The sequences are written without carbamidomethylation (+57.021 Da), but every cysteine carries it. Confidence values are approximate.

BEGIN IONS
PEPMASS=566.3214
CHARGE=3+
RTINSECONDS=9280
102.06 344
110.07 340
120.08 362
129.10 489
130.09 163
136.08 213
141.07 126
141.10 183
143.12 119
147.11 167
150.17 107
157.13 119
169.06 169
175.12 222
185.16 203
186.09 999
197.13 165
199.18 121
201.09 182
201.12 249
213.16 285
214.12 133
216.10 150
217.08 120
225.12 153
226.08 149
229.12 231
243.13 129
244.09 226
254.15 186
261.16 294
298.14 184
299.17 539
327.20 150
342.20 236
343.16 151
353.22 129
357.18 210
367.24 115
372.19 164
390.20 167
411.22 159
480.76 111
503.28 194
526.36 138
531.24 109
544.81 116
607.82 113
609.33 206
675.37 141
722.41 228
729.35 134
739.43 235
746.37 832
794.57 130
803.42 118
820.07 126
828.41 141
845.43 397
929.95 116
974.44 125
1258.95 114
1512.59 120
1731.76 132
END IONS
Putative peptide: ANIVLDLLVNELENK 0.99
Mods: none | Chemical formula: C75H129N19O25 | Intensity explained: 49% | Bonds covered: 9 of 14 | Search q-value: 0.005
Fragment assignments:
102.06	Imm-E
129.10	y1-H2O
130.09	y1-NH3
147.11	y1
169.06	b2-NH3
186.09	b2
261.16	y2
299.17	b3
327.20	int NIV
342.20	int LDL
343.16	int VNE
357.18	int NEL
372.19	y3-H2O
390.20	y3
503.28	y4
609.33	b6-NH3
722.41	b7-NH3
729.35	y6-NH3
739.43	b7
746.37	y6
828.41	y7-NH3
845.43	y7

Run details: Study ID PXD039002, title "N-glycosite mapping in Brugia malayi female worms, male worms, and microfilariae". Sample source (organism): Brugia malayi. The digesting enzyme was trypsin. Peptides were fragmented with HCD and the spectra were recorded on Q Exactive.